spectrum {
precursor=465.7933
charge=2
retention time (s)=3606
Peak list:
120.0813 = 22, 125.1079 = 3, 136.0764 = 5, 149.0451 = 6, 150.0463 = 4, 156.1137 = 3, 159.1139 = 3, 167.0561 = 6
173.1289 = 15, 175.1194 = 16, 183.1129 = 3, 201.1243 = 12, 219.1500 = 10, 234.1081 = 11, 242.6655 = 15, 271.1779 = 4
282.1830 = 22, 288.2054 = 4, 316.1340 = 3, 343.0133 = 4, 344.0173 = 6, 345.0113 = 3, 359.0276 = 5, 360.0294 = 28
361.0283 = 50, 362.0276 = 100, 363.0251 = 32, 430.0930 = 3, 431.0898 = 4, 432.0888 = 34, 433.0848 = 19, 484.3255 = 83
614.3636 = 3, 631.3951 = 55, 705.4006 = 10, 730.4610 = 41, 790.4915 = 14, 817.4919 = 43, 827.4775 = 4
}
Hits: {"LSVFPVLR": "99%"}
Theoretical neutral mass: 929.5698 Da
Precursor error: +2.4 ppm
Matched intensity: 48%
Cleavages seen: 6 of 7
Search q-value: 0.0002
Protein match: AsmA family protein (BruAb1_1595, Q57BR4)
Measured neutral mass: 929.572 Da
Stretches of unproven order: P5-V6
Fragment annotation:
y1+ 175.1194
y2+ 288.2054
y4+ 484.3255
y4++ 242.6655
y5+ 631.3951
y6+ 730.4610
y7+ 817.4919
b2+ 201.1243
y2-NH3+ 271.1779
y5-NH3+ 614.3636
b2-H2O+ 183.1129
b3-H2O+ 282.1830
a2+ 173.1289
F immonium 120.0813

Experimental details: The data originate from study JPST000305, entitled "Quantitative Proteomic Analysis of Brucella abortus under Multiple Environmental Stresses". Sample source (organism): Brucella abortus. Experimental condition: strain: 104-M; material: cells. Protein cleavage by trypsin. Instrument of acquisition: Q Exactive.